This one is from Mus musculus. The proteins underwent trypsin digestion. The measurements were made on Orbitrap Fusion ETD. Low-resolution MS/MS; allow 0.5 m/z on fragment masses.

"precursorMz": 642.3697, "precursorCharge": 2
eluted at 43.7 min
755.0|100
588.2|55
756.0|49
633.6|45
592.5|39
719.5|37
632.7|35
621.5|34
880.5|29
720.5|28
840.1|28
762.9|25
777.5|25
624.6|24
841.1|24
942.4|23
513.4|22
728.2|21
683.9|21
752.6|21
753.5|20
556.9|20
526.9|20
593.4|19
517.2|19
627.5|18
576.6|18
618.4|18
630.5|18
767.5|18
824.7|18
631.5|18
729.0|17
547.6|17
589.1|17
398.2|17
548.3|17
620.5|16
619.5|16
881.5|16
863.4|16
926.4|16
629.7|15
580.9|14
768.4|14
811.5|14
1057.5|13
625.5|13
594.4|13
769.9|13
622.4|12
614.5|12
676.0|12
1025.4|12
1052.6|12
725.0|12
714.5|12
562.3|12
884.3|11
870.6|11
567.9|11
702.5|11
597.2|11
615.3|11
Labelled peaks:
517.2  y(5)
597.2  b(5)
630.5  y(6)
633.6  precursor-18^2+
767.5  b(7)
863.4  b(8)-17
880.5  b(8)
881.5  b(8) isotope
1052.6  b(10)
1057.5  y(10)
Top candidate: LLKQNGLLGDVN
Certainty: 0.90
Close rivals: none
Modifications: none
Elemental formula: C56H98N16O18
Precursor mass error: +0.3 ppm
Share of listed intensity explained: 15%
Bond coverage: 6 of 11
Taxon: Mus musculus
Residues whose order the peaks leave open: K3-N5, G9-D10, V11-N12